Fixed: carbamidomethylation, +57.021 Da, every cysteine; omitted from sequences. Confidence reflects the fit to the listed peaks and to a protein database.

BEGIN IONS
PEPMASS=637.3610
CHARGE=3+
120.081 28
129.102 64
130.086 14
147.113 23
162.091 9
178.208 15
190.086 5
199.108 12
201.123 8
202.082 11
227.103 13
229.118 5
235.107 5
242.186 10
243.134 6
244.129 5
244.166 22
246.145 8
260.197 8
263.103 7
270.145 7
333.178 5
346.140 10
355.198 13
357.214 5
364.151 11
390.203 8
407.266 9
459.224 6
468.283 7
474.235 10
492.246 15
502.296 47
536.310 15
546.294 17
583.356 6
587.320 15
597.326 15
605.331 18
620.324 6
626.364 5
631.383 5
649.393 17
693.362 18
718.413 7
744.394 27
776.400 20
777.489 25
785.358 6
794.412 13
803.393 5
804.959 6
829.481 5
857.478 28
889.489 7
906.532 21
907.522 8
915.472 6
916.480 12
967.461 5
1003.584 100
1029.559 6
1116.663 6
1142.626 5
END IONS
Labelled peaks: y1 147.113; y2 260.197; y3 407.266; y4 536.310; y5 649.393; y6 777.489; y7 906.532; y8 1003.584; y8++ 502.296; y9 1116.663; b1 190.086; b4 546.294; b5 693.362; b6 794.412; y1-H2O 129.102; y1-NH3 130.086; y2-H2O 242.186; y5-H2O 631.383; b6-H2O 776.400; b7-H2O 889.489; a1 162.091; internal-PE-CO 199.108; internal-PE 227.103; internal-DF-CO 235.107; internal-IE 243.134; internal-KD 244.129; internal-DF 263.103; internal-DFT-H2O 346.140; internal-PEK 355.198; internal-LKD 357.214; internal-DFT 364.151; internal-IEF 390.203; internal-IPEK 468.283; internal-KDFT 492.246; internal-PEKIE 597.326; internal-PEKIEF 744.394; imm(F) 120.081; y7 isotope 907.522
Proposed sequence: (ac)-FLKDFTIPEKIEFLK
Match probability: 0.99
Not ruled out: none
Molecular formula: C94H144N18O24; Calculated mass: 1909.0601 Da; Precursor error: +0.6 ppm; Backbone bonds with an ion: 12 of 14; Precursor neutral mass: 1909.061 Da; Residues whose order the peaks leave open: L2-D4

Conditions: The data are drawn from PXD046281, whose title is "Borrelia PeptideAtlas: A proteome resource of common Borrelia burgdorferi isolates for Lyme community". Source organism: Borreliella burgdorferi. The sample: run type: fraction series; strain: B31-5A4; extract: total proteome, high pH reversed-phase fractionation; fraction: fraction 12.